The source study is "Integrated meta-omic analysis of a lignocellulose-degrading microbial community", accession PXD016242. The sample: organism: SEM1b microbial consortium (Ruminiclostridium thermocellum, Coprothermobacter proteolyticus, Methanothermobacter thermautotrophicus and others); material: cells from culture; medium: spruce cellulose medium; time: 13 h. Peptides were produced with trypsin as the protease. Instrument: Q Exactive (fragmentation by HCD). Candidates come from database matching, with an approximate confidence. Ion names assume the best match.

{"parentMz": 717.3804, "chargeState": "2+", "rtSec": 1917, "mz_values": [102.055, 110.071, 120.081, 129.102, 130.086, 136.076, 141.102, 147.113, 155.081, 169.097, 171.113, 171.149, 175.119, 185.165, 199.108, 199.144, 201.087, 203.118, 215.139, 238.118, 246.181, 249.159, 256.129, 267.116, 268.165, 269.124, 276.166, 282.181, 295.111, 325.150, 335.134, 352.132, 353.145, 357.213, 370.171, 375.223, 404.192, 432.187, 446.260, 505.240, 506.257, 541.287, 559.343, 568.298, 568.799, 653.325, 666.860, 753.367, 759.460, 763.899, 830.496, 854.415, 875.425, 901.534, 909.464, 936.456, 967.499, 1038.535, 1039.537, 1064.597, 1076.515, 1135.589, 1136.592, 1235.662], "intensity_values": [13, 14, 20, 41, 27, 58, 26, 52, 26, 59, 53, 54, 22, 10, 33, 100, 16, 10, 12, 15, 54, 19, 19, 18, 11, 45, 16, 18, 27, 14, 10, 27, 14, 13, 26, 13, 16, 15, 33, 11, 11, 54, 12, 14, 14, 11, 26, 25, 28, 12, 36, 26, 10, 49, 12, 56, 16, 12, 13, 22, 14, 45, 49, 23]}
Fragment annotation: 147.11 y_1+; 246.18 y_2+; 375.22 y_3+; 446.26 y_4+; 559.34 y_5+; 759.46 y_7+; 830.50 y_8+; 901.53 y_9+; 1064.60 y_10+; 1235.66 y_12+; 666.86 y_13++; 199.11 b_2+; 256.13 b_3+; 370.17 b_4+; 875.43 b_9+; 129.10 y_1-H2O+; 130.09 y_1-NH3+; 357.21 y_3-H2O+; 238.12 b_3-H2O+; 353.15 b_4-NH3+; 171.11 a_2+; 269.12 int. PGN; 335.13 int. GNY; 432.19 int. PGNY; 136.08 immonium Y
Candidate sequences:
* TPGNYAASLIAQ(deam)VK: good
Mods: deamidation on Q12 | Monoisotopic mass: 1432.7562 Da | Matched intensity: 44% | Cleavages seen: 12 of 13 | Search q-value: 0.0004 | Neutral mass: 1432.746 Da